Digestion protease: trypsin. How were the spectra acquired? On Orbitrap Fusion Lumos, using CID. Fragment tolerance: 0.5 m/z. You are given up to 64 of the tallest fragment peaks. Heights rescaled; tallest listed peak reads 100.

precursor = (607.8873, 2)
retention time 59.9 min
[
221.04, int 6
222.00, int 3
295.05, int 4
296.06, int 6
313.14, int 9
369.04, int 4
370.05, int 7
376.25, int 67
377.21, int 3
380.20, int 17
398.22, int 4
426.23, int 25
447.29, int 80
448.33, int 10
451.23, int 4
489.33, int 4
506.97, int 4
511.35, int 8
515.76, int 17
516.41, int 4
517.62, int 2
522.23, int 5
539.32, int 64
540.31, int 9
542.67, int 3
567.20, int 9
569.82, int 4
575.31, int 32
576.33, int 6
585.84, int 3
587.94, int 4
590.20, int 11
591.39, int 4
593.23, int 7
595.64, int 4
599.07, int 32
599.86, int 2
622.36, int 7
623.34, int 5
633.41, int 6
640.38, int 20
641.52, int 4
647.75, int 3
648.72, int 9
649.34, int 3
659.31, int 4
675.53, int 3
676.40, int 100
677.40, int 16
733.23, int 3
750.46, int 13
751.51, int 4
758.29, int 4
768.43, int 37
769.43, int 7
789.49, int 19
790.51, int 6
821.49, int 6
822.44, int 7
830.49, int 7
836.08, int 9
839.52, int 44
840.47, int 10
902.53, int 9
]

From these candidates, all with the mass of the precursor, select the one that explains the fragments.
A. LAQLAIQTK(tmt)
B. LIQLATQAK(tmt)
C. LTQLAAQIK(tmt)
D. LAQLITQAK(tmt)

Option D: LAQLITQAK(tmt).

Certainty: 0.99
Peak annotations:
ion	m/z
b3-H2O+	295.05
b3-NH3+	296.06
b3+	313.14
y1+	376.25
y1+ isotope	377.21
a4+	398.22
b4+	426.23
y2+	447.29
y2+ isotope	448.33
a5+	511.35
y7++	515.76
b5-NH3+	522.23
b5+	539.32
b5+ isotope	540.31
y3+	575.31
y3+ isotope	576.33
prec-H2O++	599.07
b6-H2O+	622.36
b6+	640.38
b6+ isotope	641.52
y4+	676.40
y4+ isotope	677.40
b7-H2O+	750.46
b7+	768.43
b7+ isotope	769.43
y5+	789.49
y5+ isotope	790.51
b8-H2O+	821.49
b8-NH3+	822.44
b8+	839.52
b8+ isotope	840.47
y6+	902.53